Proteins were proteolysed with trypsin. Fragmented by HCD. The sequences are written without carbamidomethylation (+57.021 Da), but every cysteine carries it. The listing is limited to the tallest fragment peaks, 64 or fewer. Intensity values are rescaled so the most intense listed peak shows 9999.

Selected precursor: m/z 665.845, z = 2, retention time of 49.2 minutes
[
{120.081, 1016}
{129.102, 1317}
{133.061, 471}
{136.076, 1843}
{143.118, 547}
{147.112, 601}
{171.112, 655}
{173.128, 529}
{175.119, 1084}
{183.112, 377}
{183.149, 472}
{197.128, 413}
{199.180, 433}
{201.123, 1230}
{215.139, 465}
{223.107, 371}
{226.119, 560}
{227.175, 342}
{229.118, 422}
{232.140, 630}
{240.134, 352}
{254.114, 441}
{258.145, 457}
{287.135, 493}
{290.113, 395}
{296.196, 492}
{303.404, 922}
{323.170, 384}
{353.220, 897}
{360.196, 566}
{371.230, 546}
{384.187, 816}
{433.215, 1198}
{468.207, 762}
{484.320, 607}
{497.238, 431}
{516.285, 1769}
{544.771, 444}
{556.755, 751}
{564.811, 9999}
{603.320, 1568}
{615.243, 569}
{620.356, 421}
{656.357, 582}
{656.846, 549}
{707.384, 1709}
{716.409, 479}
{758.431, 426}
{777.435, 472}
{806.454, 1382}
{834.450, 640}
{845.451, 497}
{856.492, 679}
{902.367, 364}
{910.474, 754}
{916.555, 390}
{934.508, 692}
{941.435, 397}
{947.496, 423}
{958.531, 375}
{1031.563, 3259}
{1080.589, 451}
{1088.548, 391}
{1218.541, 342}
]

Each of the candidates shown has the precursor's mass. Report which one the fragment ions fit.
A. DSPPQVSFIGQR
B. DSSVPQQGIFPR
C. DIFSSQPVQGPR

The answer is A, DSPPQVSFIGQR. Matched ions (b and y): 9 for A, 3 for B and 2 for C.

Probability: 99%
Fragment assignments:
564.811	y10++
1031.563	y9
516.285	y9++
707.384	y6
603.320	y5-NH3
806.454	y7
175.119	y1
120.081	immonium F
934.508	y8
171.112	int. IG
360.196	y3
226.119	int. PQ
143.118	int. IG-CO
620.356	y5
323.170	int. PPQ